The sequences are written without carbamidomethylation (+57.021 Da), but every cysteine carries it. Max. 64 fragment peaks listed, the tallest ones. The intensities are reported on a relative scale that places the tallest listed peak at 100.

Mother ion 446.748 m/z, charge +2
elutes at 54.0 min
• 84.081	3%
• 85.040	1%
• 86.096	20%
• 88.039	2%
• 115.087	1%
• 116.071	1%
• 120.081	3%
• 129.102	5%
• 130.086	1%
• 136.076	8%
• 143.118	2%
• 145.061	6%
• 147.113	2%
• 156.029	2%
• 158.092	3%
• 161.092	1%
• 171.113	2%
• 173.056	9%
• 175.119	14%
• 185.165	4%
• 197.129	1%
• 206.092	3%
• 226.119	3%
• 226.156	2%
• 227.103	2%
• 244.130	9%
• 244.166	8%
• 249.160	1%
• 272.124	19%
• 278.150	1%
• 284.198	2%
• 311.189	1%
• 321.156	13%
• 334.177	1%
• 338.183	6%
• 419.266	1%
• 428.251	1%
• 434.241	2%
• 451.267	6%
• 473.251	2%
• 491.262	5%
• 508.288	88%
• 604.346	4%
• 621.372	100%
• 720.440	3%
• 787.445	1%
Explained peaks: {"175.119": "y1 +R", "338.183": "y2 +Y", "451.267": "y3 +L", "508.288": "y4 +G", "621.372": "y5 +I", "311.189": "y5^2+", "720.440": "y6 +V", "173.056": "b2 +DG", "272.124": "b3 +V", "158.092": "y1-17", "321.156": "y2-17", "434.241": "y3-17", "491.262": "y4-17", "604.346": "y5-17", "88.039": "a1", "145.061": "a2", "244.130": "a3", "143.118": "int. IG-28", "171.113": "int. IG", "284.198": "int. IGL", "334.177": "int. GLY", "86.096": "L/I immonium", "136.076": "Y immonium"}
Best candidate: DGVIGLYR (confidence 99%)
Mods: none; Theoretical neutral mass: 891.4814 Da; Bond coverage: 6 of 7; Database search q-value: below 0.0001; Source protein: Uncharacterized protein (KIW84_076701, A0A9D4W0K0); Protein positions: 324-331; Measured neutral mass: 891.481 Da

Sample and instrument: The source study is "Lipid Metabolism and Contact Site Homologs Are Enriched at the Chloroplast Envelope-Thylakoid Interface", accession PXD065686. Biological source: Lathyrus oleraceus. Recorded for this sample: material: chloroplast membrane fraction; extract: sucrose gradient membrane fraction, in-gel tryptic digest. The digest was prepared with trypsin. The data come from Orbitrap Eclipse.